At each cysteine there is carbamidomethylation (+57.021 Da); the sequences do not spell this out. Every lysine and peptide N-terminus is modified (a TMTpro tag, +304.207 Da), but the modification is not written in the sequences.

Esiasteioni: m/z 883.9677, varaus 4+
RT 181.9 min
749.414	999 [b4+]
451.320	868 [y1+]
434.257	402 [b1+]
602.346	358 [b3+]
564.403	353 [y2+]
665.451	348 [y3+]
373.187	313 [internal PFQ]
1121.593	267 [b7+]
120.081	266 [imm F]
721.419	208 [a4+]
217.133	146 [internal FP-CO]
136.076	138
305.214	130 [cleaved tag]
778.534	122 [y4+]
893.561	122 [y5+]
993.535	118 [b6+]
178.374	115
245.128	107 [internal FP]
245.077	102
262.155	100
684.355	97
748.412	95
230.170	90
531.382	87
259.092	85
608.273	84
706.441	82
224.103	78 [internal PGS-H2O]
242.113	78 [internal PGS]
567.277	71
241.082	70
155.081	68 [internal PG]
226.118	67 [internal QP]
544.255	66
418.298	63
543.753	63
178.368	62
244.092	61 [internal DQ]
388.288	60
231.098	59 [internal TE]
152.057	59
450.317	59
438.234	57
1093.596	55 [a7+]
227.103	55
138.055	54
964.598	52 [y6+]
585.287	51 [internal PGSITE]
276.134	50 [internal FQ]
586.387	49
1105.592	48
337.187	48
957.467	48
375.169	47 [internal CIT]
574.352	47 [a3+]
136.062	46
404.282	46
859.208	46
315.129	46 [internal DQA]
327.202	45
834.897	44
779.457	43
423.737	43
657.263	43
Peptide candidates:
- EPAFPFQPGSITEVCITFDQADLTIK (prob. 90%)
Mods: only the fixed ones | Chemical formula: C149[13C]14H252N32[15N]4O48S | Calculated mass: 3531.8457 Da | Matched intensity: 71% | Cleavages seen: 11 of 25 | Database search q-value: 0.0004 | Protein's organism: Mus musculus

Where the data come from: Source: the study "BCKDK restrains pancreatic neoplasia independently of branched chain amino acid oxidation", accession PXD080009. The biological material was derived from Mus musculus. Experimental condition: material: pancreas tissue; extract: phosphopeptide enrichment (Fe-NTA). Proteolysis: trypsin. Mass spectrometer Orbitrap Fusion Lumos, fragmentation HCD.